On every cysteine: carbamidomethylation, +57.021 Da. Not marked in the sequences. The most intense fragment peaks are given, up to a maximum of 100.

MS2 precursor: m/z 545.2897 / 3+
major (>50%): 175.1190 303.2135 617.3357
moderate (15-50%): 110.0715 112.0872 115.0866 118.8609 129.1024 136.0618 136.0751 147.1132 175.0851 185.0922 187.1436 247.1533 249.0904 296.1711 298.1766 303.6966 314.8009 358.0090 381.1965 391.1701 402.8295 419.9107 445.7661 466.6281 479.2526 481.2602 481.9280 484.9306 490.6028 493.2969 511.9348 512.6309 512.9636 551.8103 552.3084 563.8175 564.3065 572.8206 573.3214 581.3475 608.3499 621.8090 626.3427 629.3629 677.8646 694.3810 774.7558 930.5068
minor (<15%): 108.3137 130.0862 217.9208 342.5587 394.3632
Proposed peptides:
1) RRPT[Phospho]LGVQLDDKR (confidence 99%)
PTMs: phosphorylation on T4
Elemental formula: C65H117N24O23P
Precursor error: +0.7 ppm
Backbone bonds with an ion: 4 of 12
Source protein: THO complex subunit 5 (THOC5, Q13769)
Residues: 325-337
Taxon: Homo sapiens
Precursor neutral mass: 1632.847 Da
Stretches of unproven order: R1-L5, V7-D11
Fragment ions: imm. R-17 at 112.0872, y1 at 175.1190, b4-98^2 at 247.1533, y2 at 303.2135, b5-98^2 at 303.6966, b6^2 at 381.1965, b8-98^2 at 445.7661, b4-98 at 493.2969, prec-98^3 at 512.6309, prec-98^3 M+1 at 512.9636, y10-98^2 at 563.8175, b11-98^2 at 617.3357, y8 at 930.5068

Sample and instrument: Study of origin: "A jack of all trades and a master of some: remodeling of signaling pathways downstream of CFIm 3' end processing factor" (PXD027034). Organism: Homo sapiens. Urea lysis, reduction and alkylation, Lys-C/trypsin digestion, C18 desalting, TMT 6-plex labelling, IMAC phosphopeptide enrichment; nano-LC C18 90 min gradient, Q Exactive HF, top-10 data-dependent acquisition. Recorded for this sample: material: cultured cells (cell line). The mass spectrometer was Q Exactive HF.